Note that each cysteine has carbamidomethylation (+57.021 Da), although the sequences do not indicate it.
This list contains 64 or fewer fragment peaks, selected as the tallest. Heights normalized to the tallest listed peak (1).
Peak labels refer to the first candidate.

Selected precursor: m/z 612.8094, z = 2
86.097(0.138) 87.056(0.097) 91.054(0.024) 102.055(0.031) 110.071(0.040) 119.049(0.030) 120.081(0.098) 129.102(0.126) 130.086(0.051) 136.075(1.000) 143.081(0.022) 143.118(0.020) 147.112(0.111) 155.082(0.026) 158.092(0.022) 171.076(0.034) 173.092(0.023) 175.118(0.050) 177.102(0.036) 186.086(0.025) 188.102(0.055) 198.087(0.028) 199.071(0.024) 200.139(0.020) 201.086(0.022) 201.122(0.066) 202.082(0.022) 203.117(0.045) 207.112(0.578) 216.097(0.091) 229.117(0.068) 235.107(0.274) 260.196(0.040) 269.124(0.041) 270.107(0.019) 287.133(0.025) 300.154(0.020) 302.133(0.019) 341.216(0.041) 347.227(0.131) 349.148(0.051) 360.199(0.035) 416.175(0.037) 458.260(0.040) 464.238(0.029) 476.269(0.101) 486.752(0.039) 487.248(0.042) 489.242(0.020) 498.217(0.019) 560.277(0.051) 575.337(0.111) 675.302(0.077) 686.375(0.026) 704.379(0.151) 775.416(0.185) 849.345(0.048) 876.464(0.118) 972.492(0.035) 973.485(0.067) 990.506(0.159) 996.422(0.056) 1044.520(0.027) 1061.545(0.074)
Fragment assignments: 147.112: y1, 260.196: y2, 347.227: y3, 476.269: y4, 575.337: y5, 704.379: y6, 775.416: y7, 876.464: y8, 990.506: y9, 1061.545: y10, 235.107: b2, 349.148: b3, 129.102: y1-H2O, 130.086: y1-NH3, 458.260: y4-H2O, 686.375: y6-H2O, 972.492: y9-H2O, 973.485: y9-NH3, 486.752: y9-H2O(2+), 487.248: y9-NH3(2+), 1044.520: y10-NH3, 207.112: a2, 155.082: TA-H2O internal, 158.092: AN-CO internal, 173.092: TA internal, 186.086: AN internal, 188.102: NT-CO internal, 198.087: NT-H2O internal, 201.086: AE internal, 201.122: SL internal, 216.097: NT internal, 229.117: EV internal, 269.124: ANT-H2O internal, 287.133: ANT internal, 300.154: AEV internal, 302.133: TAE internal, 416.175: NTAE internal, 86.097: L/I immonium, 87.056: N immonium, 102.055: E immonium, 136.075: Y immonium
First choice: YANTAEVESLK
Reliability: firm
PTMs: none
Molecular formula: C53H85N13O20
Calculated mass: 1223.6034 Da
Precursor mass error: +0.7 ppm
Backbone bonds with an ion: 10 of 10
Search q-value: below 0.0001
From protein: Chalcone isomerase domain-containing protein (PTTT1_LOCUS25054, A0A8J9TMZ6)
Location: 122-132
Observed mass: 1223.604 Da
Stretches of unproven order: none

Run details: The sample material stems from Phaeodactylum tricornutum. Experimental condition: material: cells. For digestion, trypsin was used. Tandem mass spectra were obtained on Q Exactive Plus.